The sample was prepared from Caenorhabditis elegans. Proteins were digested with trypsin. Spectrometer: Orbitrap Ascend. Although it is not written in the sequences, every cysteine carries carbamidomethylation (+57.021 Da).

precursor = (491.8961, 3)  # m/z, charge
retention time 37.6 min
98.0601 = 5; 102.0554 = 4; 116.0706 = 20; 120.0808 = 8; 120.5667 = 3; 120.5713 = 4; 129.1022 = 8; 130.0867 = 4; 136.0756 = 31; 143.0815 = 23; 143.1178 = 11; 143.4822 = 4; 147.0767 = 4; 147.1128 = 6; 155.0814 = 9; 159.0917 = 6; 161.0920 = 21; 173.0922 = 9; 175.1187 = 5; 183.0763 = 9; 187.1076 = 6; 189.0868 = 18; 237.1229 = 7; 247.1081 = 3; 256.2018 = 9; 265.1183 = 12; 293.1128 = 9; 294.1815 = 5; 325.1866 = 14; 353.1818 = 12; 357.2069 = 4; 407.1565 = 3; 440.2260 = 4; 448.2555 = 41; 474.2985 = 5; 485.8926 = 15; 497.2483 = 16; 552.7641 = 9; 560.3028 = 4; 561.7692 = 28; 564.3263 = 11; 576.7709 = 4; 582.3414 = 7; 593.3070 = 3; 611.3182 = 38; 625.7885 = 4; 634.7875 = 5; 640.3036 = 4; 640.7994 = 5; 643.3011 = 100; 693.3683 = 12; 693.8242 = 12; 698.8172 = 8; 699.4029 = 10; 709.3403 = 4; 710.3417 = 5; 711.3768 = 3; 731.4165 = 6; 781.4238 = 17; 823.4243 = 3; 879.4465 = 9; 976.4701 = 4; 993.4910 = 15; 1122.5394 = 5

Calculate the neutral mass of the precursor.
1472.666 Da = 3 × (m/z − 1.00728).

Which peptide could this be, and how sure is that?
1. STYENWENRFK, 99%

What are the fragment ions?
102.0554 imm. E; 120.0808 imm. F; 129.1022 y1-H2O+; 130.0867 y1-NH3+; 136.0756 imm. Y; 147.1128 y1+; 159.0917 imm. W; 161.0920 a2+; 189.0868 b2+; 237.1229 internal TY-CO; 247.1081 internal TY-H2O; 265.1183 internal TY; 293.1128 internal YE; 294.1815 y2+; 407.1565 internal YEN; 440.2260 y6++; 485.8926 precursor-H2O+++; 497.2483 y7++; 552.7641 y8-H2O++; 561.7692 y8++; 564.3263 y4+; 634.7875 y9-NH3++; 643.3011 y9++; 693.3683 y5+; 693.8242 y10++; 879.4465 y6+; 976.4701 y7-NH3+; 993.4910 y7+; 1122.5394 y8+

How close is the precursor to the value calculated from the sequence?
The theoretical value, m/z 491.8968, yields a relative error of -1.3 ppm.